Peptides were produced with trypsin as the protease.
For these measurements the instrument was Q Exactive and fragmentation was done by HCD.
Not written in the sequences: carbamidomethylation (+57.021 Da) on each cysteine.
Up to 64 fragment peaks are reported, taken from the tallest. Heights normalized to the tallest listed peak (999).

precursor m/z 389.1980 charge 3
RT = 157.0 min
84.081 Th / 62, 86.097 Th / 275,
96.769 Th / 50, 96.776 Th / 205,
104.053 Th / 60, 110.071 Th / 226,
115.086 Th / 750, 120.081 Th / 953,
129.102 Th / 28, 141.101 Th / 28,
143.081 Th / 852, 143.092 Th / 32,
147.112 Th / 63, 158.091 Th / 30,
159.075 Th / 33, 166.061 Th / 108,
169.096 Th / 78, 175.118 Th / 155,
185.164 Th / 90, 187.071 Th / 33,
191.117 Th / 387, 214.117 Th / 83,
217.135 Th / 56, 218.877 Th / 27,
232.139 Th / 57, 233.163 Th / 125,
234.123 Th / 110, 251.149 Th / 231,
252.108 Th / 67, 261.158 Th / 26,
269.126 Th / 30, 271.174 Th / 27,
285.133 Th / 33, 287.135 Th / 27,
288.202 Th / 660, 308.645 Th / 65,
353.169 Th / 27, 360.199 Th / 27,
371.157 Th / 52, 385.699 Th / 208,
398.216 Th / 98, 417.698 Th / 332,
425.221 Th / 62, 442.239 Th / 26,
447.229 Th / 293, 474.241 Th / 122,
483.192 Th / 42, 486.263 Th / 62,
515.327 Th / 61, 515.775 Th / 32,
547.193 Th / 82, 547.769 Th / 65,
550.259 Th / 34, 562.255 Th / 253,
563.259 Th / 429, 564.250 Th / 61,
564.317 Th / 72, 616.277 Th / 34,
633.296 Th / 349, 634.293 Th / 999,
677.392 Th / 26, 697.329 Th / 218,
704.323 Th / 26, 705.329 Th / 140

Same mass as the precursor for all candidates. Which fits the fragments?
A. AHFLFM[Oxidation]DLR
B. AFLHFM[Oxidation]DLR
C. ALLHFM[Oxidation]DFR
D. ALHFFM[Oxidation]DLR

Answer: B

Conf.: 0.99
Peak assignments: y1 at 175.12, y2 at 288.20, y4 at 550.26, y5 at 697.33, y6++ at 417.70, y7++ at 474.24, y8++ at 547.77, y1-NH3 at 158.09, y2-NH3 at 271.17, y4-CH4SO at 486.26, y6-CH4SO++ at 385.70, y7-CH4SO++ at 442.24, y8-CH4SO++ at 515.78, a2 at 191.12, int FLH at 398.22, int HFM[Oxidation]D at 547.19, Imm-L/I at 86.10, Imm-M at 104.05, Imm-H at 110.07, Imm-F at 120.08